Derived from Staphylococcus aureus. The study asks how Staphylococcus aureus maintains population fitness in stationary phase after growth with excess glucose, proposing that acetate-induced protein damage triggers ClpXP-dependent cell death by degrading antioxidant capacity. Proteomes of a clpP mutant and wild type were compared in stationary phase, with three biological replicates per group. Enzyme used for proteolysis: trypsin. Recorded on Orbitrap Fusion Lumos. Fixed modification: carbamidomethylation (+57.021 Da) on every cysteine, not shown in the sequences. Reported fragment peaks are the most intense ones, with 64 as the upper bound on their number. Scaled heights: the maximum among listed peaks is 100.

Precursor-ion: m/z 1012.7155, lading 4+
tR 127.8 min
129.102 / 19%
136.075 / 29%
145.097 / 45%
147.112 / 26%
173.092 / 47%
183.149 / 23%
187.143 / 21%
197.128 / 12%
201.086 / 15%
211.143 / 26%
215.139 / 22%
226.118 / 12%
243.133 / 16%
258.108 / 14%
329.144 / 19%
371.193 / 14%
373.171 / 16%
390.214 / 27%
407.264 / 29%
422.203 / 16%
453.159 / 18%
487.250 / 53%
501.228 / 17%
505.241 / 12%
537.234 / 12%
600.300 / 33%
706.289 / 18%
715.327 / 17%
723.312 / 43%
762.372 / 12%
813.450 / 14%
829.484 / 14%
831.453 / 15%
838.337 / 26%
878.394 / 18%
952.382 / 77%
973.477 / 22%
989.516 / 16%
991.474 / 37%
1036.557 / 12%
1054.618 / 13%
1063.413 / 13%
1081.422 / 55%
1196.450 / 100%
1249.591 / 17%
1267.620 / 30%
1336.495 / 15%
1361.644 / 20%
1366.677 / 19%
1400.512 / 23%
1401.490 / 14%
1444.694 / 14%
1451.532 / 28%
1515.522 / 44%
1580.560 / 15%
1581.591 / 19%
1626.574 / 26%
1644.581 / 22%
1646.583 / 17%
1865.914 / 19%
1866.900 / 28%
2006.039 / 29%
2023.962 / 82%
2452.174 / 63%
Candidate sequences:
  TAAEQVDYLEQLVDKYPIITIEDGM(ox)DENDW(diox)DGWK (confidence 0.60)
  TAAEQVDYLEQLVDKYPIITIEDGM(ox)DENDWDGW(diox)K (confidence 0.30)
Same sequence; the site is what is uncertain.
Observed mass: 4046.833 Da
Ion assignments under the best match:
147.112 y1
390.214 y3
505.241 y4
723.312 y5
838.337 y6
952.382 y7
1081.422 y8
1196.450 y9
1400.512 y11
1515.522 y12
1644.581 y13
173.092 b2
373.171 b4
501.228 b5
600.300 b6
715.327 b7
878.394 b8
991.474 b9
1361.644 b12
1866.900 b16
129.102 y1-H2O
706.289 y5-NH3
1063.413 y8-H2O
1451.532 y12-CH4SO
1626.574 y13-H2O
226.118 b3-H2O
973.477 b9-H2O
145.097 a2
183.149 int. PI-CO
187.143 int. IT-CO
197.128 int. IT-H2O
201.086 int. AE
211.143 int. PI
215.139 int. IT
243.133 int. LE
258.108 int. EQ
329.144 int. AEQ
371.193 int. LEQ
136.075 imm Y